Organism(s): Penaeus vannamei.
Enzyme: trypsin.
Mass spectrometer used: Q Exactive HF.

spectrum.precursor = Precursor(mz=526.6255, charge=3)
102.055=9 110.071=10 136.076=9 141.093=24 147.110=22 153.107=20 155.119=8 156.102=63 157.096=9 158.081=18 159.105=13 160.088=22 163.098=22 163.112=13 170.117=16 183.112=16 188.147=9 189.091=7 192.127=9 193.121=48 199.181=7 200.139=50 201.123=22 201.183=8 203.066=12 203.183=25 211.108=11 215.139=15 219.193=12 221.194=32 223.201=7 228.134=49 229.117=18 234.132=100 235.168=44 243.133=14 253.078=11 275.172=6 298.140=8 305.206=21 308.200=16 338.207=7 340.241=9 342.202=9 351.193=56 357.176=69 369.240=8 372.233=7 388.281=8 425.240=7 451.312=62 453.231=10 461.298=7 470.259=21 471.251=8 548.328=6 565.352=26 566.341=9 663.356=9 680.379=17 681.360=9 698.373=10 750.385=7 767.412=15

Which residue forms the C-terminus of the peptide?
K = lysine.

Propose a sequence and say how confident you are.
* NLEILDLSDNK[iTRAQ8plex] - 99%

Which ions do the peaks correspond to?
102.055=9 [imm E] 110.071=10 [n/a] 136.076=9 [n/a] 141.093=24 [n/a] 147.110=22 [n/a] 153.107=20 [n/a] 155.119=8 [n/a] 156.102=63 [n/a] 157.096=9 [n/a] 158.081=18 [n/a] 159.105=13 [n/a] 160.088=22 [n/a] 163.098=22 [n/a] 163.112=13 [n/a] 170.117=16 [n/a] 183.112=16 [n/a] 188.147=9 [n/a] 189.091=7 [n/a] 192.127=9 [n/a] 193.121=48 [n/a] 199.181=7 [n/a] 200.139=50 [a2] 201.123=22 [n/a] 201.183=8 [n/a] 203.066=12 [n/a] 203.183=25 [n/a] 211.108=11 [b2-NH3] 215.139=15 [n/a] 219.193=12 [n/a] 221.194=32 [n/a] 223.201=7 [n/a] 228.134=49 [b2] 229.117=18 [n/a] 234.132=100 [n/a] 235.168=44 [n/a] 243.133=14 [n/a] 253.078=11 [n/a] 275.172=6 [n/a] 298.140=8 [n/a] 305.206=21 [n/a] 308.200=16 [n/a] 338.207=7 [n/a] 340.241=9 [n/a] 342.202=9 [internal ILD] 351.193=56 [n/a] 357.176=69 [b3] 369.240=8 [n/a] 372.233=7 [n/a] 388.281=8 [n/a] 425.240=7 [n/a] 451.312=62 [y1] 453.231=10 [b4-NH3] 461.298=7 [n/a] 470.259=21 [b4] 471.251=8 [n/a] 548.328=6 [y2-NH3] 565.352=26 [y2] 566.341=9 [n/a] 663.356=9 [y3-NH3] 680.379=17 [y3] 681.360=9 [n/a] 698.373=10 [b6] 750.385=7 [y4-NH3] 767.412=15 [y4]

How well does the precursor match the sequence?
The theoretical value, m/z 526.6278, yields a relative error of -4.3 ppm.

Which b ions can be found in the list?
b2, b3, b4 and b6.

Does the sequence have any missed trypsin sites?
No.